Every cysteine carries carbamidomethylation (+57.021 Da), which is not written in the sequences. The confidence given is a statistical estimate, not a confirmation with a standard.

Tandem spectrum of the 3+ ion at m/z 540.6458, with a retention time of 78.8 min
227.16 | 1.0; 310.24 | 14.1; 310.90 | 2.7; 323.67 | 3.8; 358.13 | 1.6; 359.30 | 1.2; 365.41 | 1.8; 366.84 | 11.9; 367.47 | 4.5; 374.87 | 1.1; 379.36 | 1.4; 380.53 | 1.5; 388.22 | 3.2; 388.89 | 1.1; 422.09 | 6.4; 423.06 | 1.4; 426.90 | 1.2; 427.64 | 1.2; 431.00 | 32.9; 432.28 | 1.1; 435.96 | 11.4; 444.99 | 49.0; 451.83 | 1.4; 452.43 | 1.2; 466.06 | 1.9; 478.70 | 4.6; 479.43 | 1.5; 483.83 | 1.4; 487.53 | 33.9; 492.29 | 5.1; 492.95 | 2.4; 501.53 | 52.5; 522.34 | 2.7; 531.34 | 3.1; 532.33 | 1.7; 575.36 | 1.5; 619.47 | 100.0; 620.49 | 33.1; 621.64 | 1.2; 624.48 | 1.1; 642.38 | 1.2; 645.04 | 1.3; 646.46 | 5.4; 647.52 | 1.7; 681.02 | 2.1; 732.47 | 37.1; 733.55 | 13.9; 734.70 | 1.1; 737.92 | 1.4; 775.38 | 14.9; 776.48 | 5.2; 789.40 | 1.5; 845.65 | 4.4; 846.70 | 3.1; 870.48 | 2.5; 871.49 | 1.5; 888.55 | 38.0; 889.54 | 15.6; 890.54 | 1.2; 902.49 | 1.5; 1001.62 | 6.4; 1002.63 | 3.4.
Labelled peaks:
m/z 522.34: y4
m/z 619.47: y5
m/z 310.24: y5++
m/z 732.47: y6
m/z 366.84: y6++
m/z 845.65: y7
m/z 487.53: y8++
m/z 531.34: b5
m/z 646.46: b6
m/z 323.67: b6++
m/z 775.38: b7
m/z 388.22: b7++
m/z 888.55: b8
m/z 444.99: b8++
m/z 1001.62: b9
m/z 501.53: b9++
m/z 681.02: b12++
m/z 870.48: b8-H2O
m/z 435.96: b8-H2O++
m/z 620.49: y5 M+1
m/z 647.52: b6 M+1
m/z 733.55: y6 M+1
m/z 776.48: b7 M+1
m/z 846.70: y7 M+1
m/z 871.49: b8-H2O M+1
m/z 889.54: b8 M+1
m/z 1002.63: b9 M+1
Best candidate: AGRFVDEIIPYVIK
Match confidence: 99%
Theoretical neutral mass: 1618.9083 Da | Precursor error: +4.5 ppm | Explained intensity: 83% | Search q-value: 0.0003 | Observed mass: 1618.916 Da

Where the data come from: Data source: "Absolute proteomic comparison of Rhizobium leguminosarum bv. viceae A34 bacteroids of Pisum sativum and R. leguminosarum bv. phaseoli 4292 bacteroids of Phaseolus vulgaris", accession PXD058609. The digest was prepared with trypsin. The mass spectrometer used was LTQ Orbitrap, with CID as the fragmentation method. Expect fragment mass errors of up to 0.5 m/z.